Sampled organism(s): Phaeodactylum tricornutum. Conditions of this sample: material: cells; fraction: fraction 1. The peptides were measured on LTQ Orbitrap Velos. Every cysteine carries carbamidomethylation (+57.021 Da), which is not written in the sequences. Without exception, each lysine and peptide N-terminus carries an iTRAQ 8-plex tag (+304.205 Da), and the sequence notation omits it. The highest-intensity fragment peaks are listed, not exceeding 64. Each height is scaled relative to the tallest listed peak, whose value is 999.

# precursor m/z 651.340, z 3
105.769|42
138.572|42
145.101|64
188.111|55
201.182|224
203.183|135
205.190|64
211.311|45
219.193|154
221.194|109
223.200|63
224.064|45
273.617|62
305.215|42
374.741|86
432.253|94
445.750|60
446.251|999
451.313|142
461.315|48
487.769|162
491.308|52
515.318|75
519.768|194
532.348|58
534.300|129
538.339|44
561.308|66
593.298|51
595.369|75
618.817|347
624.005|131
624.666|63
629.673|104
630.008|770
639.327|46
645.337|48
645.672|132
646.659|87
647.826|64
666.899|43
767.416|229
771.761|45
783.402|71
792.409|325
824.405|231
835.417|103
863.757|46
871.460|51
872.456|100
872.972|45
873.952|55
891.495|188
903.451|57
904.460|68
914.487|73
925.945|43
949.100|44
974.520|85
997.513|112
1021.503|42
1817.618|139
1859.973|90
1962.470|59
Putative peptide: RAPFDM[+15.9949]FDGGSK
Match probability: 0.99
Matched intensity: 42%
Bond coverage: 7 of 11
Observed mass: 1950.998 Da
Peaks accounted for:
- 446.251: b5++
- 630.008: precursor-CH4SO+++
- 767.416: y5
- 519.768: b6++
- 891.495: b5
- 451.313: y1
- 997.513: y7-CH4SO
- 974.520: b6-CH4SO
- 595.369: y3
- 515.318: b2-NH3
- 914.487: y6
- 532.348: b2
- 593.298: b7++
- 645.337: precursor-H2O+++
- 461.315: b1
- 1021.503: b6-NH3
- 305.215: whole tag